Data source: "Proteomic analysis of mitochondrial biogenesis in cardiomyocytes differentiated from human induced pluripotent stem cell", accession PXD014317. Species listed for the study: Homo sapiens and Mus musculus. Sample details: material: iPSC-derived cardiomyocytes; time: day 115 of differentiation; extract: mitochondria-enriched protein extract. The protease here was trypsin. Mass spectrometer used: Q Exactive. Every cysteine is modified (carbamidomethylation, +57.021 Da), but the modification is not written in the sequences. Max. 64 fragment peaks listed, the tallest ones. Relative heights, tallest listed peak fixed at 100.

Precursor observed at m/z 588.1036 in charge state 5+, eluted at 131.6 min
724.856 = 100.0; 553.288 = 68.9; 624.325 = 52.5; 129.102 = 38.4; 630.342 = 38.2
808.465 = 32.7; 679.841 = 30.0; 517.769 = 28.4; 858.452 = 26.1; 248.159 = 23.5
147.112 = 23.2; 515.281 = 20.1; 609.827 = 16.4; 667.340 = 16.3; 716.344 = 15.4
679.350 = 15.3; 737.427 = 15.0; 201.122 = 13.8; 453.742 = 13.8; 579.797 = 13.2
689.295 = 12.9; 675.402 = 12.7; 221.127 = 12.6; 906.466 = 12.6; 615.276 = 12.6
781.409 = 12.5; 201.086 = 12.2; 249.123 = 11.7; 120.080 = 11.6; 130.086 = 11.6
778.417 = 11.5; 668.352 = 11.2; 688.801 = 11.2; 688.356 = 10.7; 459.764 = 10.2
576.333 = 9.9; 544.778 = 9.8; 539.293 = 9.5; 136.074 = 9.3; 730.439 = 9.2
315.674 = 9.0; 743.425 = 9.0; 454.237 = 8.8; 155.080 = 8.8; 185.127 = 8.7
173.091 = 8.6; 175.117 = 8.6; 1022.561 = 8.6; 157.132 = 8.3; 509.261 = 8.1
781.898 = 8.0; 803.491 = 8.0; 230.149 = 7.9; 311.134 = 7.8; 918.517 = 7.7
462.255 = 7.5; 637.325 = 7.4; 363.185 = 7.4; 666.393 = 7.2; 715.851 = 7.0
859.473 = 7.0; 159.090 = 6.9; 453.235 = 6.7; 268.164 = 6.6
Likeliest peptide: KALQEAHQQALDDLQAEEDKVNTLTK
Est. probability: 99%
Close rivals: none
Elemental formula: C124H206N36O46
Monoisotopic mass: 2935.4887 Da
Error: -2.4 ppm
Bond coverage: 15 of 25
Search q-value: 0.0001
Precursor neutral mass: 2935.482 Da
Peak assignments: [(129.102, "y1-H2O"), (130.086, "y1-NH3"), (147.112, "y1"), (157.132, "internal-AL-CO"), (173.091, "internal-EA-CO"), (185.127, "internal-AL"), (201.086, "internal-EA"), (230.149, "y2-H2O"), (248.159, "y2"), (453.742, "b8²⁺"), (459.764, "y8²⁺"), (509.261, "b9-NH3²⁺"), (515.281, "y9-H2O²⁺"), (517.769, "b9²⁺"), (544.778, "b10-NH3²⁺"), (553.288, "b10²⁺"), (576.333, "y5"), (579.797, "y10-H2O²⁺"), (609.827, "b11²⁺"), (624.325, "y11²⁺"), (667.340, "b12²⁺"), (675.402, "y6"), (679.350, "y12-H2O²⁺"), (679.841, "y12-NH3²⁺"), (688.356, "y12²⁺"), (715.851, "b13-H2O²⁺"), (716.344, "b13-NH3²⁺"), (724.856, "b13²⁺"), (778.417, "b7"), (781.409, "b14²⁺"), (803.491, "y7"), (906.466, "b8"), (918.517, "y8")]
Apparently also in the isolation window: KGVNLPGAAVDLPAVSEK (3+, m/z 589.00): y3 363.185, y4 462.255, y6 630.342, b7 666.393, b8 737.427, y7 743.425, b9 808.465, y8 858.452, b11 1022.561